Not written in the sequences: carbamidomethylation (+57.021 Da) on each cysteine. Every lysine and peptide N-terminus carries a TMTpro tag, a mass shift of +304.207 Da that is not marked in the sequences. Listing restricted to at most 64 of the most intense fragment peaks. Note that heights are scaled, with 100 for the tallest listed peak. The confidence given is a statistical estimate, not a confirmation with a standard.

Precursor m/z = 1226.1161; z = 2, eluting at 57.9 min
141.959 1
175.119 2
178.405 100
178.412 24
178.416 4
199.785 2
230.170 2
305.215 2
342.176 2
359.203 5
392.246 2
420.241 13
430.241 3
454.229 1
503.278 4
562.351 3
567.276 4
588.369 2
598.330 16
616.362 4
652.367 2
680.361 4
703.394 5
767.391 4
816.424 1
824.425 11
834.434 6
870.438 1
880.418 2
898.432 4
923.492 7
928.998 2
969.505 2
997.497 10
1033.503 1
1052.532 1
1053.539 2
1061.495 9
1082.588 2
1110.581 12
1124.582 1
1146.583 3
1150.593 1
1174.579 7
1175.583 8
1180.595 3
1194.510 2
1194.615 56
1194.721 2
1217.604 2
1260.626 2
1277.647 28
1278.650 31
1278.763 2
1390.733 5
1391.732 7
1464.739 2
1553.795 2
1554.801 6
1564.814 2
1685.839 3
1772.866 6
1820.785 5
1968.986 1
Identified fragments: y1 +R at 175.119, y3 +PS at 359.203, y4 +A at 430.241, y6 +PA at 598.330, y8 +PE at 824.425, y9 +V at 923.492, y10 +E at 1052.532, y12 +GA at 1180.595, y13 +P at 1277.647, y14 +L at 1390.733, y15 +Y at 1553.795, b1 +D at 420.241, b2 +M[Oxidation] at 567.276, b3 +I at 680.361, b4 +S at 767.391, b5 +M at 898.432, b6 +Y at 1061.495, b7 +L at 1174.579, y3-17 at 342.176, y13-17 at 1260.626, b2-64 at 503.278, b3-64 at 616.362, b4-64 at 703.394, b5-64 at 834.434, b5-18 at 880.418, b6-64 at 997.497, b7-64 at 1110.581, b11-64 at 1464.739, a1 at 392.246, a3 at 652.367, a5 at 870.438, a6 at 1033.503, a7 at 1146.583, precursor-17^2+ at 1217.604, internal PGAEV at 454.229, cleaved tag at 305.215, b7 isotope at 1175.583, y13 isotope at 1278.650, y14 isotope at 1391.732
Suggested sequence: DM[Oxidation]ISMYLPGAEVPEPAAPSR
Probability: 0.99
Formula: C101[13C]7H172N24[15N]2O34S2
Monoisotopic mass: 2450.2146 Da
Share of listed intensity explained: 50%
Bond coverage: 15 of 19
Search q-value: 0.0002
Protein: Transcription factor SOX-2 (SOX2, P48431)
Protein positions: 272-291
Observed mass: 2450.218 Da
Order not fixed by the main ion series: G9-A10, P13-E14, P15-A16, P18-S19

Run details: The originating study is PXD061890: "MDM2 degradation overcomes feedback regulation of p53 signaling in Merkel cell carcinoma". Biological source: Homo sapiens. The proteins had been digested by trypsin. Fragmentation was carried out by HCD, with Orbitrap Fusion Lumos as the instrument.